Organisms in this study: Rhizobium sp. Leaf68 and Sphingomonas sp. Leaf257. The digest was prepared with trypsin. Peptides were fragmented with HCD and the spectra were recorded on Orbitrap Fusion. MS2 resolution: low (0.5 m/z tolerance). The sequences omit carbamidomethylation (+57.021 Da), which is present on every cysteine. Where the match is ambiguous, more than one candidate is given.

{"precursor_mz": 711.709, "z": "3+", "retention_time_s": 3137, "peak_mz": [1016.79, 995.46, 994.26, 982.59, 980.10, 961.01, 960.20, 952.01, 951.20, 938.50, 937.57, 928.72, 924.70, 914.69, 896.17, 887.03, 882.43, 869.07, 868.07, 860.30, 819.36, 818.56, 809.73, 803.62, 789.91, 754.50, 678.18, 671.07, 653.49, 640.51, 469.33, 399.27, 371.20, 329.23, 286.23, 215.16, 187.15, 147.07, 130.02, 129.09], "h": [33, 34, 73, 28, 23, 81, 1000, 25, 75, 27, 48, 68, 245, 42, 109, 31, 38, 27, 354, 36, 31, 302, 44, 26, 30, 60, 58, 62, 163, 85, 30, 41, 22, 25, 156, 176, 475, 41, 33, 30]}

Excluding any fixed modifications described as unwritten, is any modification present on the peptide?
No, there is none to report.

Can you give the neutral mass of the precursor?
2132.105 Da, from (m/z − 1.00728) × 3.

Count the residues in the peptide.
Residue count: 20.

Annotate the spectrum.
147.07	y1
937.57	y8
469.33	y8 2+
653.49	y11 2+
754.50	y13 2+
789.91	y14 2+
818.56	y15 2+
868.07	y16 2+
924.70	y17 2+
960.20	y18 2+
640.51	y18 3+
1016.79	y19 2+
215.16	b2
286.23	b3
399.27	b4
928.72	b18 2+
994.26	b19 2+
129.09	y1-H2O
187.15	a2
938.50	y8 isotope

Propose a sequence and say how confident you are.
- TIALVGASDRPDRPSYGVMK - very strong